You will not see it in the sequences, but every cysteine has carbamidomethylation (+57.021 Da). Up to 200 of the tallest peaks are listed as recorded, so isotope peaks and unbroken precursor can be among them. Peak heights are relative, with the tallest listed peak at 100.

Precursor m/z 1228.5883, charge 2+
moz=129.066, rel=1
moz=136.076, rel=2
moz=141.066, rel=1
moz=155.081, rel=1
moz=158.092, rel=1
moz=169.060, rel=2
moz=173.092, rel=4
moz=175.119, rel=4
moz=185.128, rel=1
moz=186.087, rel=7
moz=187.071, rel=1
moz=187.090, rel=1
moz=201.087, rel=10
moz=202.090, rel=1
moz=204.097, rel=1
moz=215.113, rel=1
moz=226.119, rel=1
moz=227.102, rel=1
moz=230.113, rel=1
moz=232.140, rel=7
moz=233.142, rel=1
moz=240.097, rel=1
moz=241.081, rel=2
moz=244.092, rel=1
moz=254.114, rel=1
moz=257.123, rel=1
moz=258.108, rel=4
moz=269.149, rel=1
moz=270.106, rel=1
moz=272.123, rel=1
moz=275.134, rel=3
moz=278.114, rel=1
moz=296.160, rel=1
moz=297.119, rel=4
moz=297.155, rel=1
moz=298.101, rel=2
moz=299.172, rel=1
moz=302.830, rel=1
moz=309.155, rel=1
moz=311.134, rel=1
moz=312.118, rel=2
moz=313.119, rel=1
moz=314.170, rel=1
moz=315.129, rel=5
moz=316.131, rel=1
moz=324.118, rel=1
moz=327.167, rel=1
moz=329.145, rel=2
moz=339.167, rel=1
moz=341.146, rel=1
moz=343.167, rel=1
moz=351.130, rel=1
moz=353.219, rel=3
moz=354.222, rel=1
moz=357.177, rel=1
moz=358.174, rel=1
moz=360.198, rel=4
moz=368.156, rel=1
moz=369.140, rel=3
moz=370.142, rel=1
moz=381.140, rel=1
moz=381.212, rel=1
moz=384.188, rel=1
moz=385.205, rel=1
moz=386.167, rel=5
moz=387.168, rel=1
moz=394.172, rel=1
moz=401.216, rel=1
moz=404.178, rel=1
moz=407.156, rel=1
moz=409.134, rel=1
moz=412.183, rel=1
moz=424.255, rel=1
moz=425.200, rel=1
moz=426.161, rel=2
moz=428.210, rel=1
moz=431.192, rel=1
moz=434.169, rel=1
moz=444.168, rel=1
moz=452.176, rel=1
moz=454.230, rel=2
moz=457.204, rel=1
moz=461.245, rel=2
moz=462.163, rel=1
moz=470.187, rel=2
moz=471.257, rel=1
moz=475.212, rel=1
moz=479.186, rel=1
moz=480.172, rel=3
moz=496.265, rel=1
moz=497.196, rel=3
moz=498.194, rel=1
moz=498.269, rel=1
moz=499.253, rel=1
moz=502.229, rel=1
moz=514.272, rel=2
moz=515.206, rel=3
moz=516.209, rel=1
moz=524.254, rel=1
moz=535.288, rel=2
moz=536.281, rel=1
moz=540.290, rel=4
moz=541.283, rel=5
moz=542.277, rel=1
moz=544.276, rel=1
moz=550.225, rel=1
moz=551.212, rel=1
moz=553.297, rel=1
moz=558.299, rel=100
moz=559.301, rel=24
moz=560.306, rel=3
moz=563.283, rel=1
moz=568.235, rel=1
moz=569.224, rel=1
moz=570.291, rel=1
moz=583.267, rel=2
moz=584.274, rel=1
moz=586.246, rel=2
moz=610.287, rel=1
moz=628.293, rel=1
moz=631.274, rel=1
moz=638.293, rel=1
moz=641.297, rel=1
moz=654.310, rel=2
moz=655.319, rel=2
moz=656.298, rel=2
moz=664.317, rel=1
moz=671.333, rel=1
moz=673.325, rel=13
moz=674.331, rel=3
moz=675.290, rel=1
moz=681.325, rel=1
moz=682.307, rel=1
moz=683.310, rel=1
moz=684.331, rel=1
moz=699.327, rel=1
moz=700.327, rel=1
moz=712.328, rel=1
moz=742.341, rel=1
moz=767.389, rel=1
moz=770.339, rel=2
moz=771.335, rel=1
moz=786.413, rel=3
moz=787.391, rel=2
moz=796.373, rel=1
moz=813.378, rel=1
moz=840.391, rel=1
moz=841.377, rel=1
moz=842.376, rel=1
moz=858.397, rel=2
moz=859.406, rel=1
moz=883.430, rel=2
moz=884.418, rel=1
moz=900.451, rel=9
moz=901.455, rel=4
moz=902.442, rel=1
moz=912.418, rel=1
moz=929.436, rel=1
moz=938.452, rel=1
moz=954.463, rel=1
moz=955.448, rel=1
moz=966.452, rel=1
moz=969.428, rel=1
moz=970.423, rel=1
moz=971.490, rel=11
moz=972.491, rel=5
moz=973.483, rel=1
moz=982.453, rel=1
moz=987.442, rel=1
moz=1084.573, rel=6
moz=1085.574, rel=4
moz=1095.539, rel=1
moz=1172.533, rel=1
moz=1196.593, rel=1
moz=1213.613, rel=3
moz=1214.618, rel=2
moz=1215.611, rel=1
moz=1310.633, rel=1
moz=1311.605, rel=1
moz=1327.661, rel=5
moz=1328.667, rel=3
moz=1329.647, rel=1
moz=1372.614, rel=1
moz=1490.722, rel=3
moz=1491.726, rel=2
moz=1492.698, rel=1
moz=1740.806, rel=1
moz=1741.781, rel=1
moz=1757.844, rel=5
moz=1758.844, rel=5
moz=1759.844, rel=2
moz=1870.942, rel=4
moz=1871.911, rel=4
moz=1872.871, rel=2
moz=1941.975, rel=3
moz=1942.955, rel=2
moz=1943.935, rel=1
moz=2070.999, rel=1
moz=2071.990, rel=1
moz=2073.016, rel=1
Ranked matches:
1) AEGQEALN(-nh3)GLYNELANIDPTQGR [likely]
Observed mass: 2455.162 Da
Ions assigned:
136.076 imm. Y
158.092 y(1)-17
169.060 internal EG-18
173.092 a(2)
175.119 y(1)
185.128 internal AL
186.087 internal GQ
187.071 internal EG
187.090 internal GQ 13C
201.087 b(2)
202.090 b(2) 13C
215.113 y(2)-17
230.113 a(3)
232.140 y(2)
233.142 y(2) 13C
240.097 b(3)-18
244.092 internal NE
258.108 b(3)
278.114 internal YN
296.160 internal EAL-18
297.119 internal EGQ-18
299.172 internal LAN
309.155 internal PTQ-18
311.134 internal QEA-18
314.170 internal EAL
315.129 internal EGQ
316.131 internal EGQ 13C
327.167 internal PTQ
329.145 internal QEA
339.167 internal ALN(-nh3)G
357.177 internal NEL
358.174 a(4)
360.198 y(3)
368.156 b(4)-18
369.140 b(4)-17
370.142 b(4)-17 13C
381.212 internal LN(-nh3)GL
384.188 internal PTQG
386.167 b(4)
387.168 b(4) 13C
407.156 internal YNE
431.192 internal N(-nh3)GLY
461.245 y(4)
497.196 b(5)-18
515.206 b(5)
516.209 b(5) 13C
540.290 y(5)-18
558.299 y(5)
559.301 y(5) 13C
560.306 y(5) 13C2
568.235 b(6)-18
569.224 b(6)-17
586.246 b(6)
656.298 y(6)-17
671.333 a(7)
673.325 y(6)
674.331 y(6) 13C
681.325 b(7)-18
682.307 b(7)-17
699.327 b(7)
700.327 b(7) 13C
786.413 y(7)
883.430 y(8)-17
900.451 y(8)
901.455 y(8) 13C
938.452 a(10)
954.463 y(9)-17
966.452 b(10)
971.490 y(9)
972.491 y(9) 13C
1084.573 y(10)
1085.574 y(10) 13C
1196.593 y(11)-17
1213.613 y(11)
1214.618 y(11) 13C
1215.611 y(11) 13C2
1310.633 y(12)-17
1327.661 y(12)
1328.667 y(12) 13C
1490.722 y(13)
1491.726 y(13) 13C
1740.806 y(16)-17
1757.844 y(16)
1758.844 y(16) 13C
1759.844 y(16) 13C2
1870.942 y(17)
1941.975 y(18)
2070.999 y(19)
2071.990 y(19) 13C

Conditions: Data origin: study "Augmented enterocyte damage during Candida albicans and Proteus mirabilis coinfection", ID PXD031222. The study covers Candida albicans and Proteus mirabilis HI4320. Conditions of this sample: strain: HI4320; medium: KBM cell culture medium; treatment: none (unconditioned medium); time: 5 h. Digestion protease: trypsin. The instrument used was Q Exactive HF.